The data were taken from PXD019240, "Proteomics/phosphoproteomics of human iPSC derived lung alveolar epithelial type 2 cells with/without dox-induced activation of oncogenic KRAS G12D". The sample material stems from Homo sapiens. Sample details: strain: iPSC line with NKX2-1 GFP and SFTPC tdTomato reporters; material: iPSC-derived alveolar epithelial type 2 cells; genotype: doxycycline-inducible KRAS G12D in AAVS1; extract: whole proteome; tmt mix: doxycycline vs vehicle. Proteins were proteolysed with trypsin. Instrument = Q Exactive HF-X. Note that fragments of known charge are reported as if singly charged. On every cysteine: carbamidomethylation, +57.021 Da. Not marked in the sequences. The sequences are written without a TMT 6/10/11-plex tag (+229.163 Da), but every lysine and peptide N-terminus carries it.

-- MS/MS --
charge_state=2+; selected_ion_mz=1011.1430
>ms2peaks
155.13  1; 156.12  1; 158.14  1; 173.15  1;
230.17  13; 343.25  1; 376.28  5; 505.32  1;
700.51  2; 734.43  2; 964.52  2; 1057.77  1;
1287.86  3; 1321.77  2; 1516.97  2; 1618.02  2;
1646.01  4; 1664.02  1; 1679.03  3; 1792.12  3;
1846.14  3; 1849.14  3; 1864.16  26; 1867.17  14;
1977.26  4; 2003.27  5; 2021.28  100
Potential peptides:
1. LKKTETQEK (very likely)
Formula: C79[13C]16H165N17[15N]4O25 | Calculated monoisotopic mass: 2020.2704 Da | Share of listed intensity explained: 69% | Cleavages seen: 6 of 8 | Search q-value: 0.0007 | Measured neutral mass: 2020.271 Da | Order taken from the database: T4-E5, T6-Q7
What each peak is: y1 at 376.28, y2 at 505.32, y4 at 734.43, y6 at 964.52, y7 at 1321.77, y8 at 1679.03, b1 at 343.25, b2 at 700.51, b3 at 1057.77, b5 at 1287.86, b7 at 1516.97, b8 at 1646.01, a8 at 1618.02, parent at 2021.28, tag ion at 230.17